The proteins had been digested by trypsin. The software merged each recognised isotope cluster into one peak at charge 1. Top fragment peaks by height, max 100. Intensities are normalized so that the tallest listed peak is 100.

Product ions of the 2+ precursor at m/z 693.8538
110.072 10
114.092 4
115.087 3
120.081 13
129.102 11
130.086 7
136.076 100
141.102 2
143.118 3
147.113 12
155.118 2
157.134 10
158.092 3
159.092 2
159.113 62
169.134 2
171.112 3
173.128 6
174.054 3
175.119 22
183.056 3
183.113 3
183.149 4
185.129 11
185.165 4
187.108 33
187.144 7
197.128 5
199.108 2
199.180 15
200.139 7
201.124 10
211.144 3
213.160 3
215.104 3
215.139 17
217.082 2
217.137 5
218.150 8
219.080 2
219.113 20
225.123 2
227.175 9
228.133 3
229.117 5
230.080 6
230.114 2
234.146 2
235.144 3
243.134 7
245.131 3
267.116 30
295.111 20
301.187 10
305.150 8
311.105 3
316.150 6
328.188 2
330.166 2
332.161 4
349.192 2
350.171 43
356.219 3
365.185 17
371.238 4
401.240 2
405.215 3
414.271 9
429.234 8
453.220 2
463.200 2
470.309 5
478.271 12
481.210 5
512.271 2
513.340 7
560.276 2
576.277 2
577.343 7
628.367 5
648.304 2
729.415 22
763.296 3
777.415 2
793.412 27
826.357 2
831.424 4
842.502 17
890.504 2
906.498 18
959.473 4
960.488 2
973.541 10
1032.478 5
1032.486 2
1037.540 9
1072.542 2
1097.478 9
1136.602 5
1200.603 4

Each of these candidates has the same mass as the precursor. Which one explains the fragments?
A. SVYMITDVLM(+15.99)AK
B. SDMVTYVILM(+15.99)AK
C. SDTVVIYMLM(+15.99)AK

The peptide is SVYMITDVLM(+15.99)AK (A).

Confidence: very high
Assignments:
* 129.102 = y1-H2O
* 130.086 = y1-NH3
* 136.076 = immonium Y
* 147.113 = y1
* 159.113 = a2
* 185.165 = int VL-CO
* 187.108 = b2
* 187.144 = int IT-CO
* 197.128 = int IT-H2O
* 200.139 = y2-H2O
* 201.124 = y2-NH3
* 213.160 = int VL
* 215.104 = int DV
* 215.139 = int IT
* 217.082 = int TD
* 217.137 = int MI-CO
* 218.150 = y2
* 219.080 = int M(+15.99)A
* 245.131 = int MI
* 267.116 = int YM-CO
* 295.111 = int YM
* 301.187 = y3-CH4SO
* 316.150 = int TDV
* 328.188 = int DVL
* 330.166 = int ITD
* 332.161 = b3-H2O
* 350.171 = b3
* 365.185 = y3
* 414.271 = y4-CH4SO
* 429.234 = int ITDV
* 453.220 = a4
* 463.200 = b4-H2O
* 478.271 = y4
* 481.210 = b4
* 513.340 = y5-CH4SO
* 577.343 = y5
* 628.367 = y6-CH4SO
* 729.415 = y7-CH4SO
* 793.412 = y7
* 842.502 = y8-CH4SO
* 906.498 = y8
* 973.541 = y9-CH4SO
* 1037.540 = y9
* 1136.602 = y10-CH4SO
* 1200.603 = y10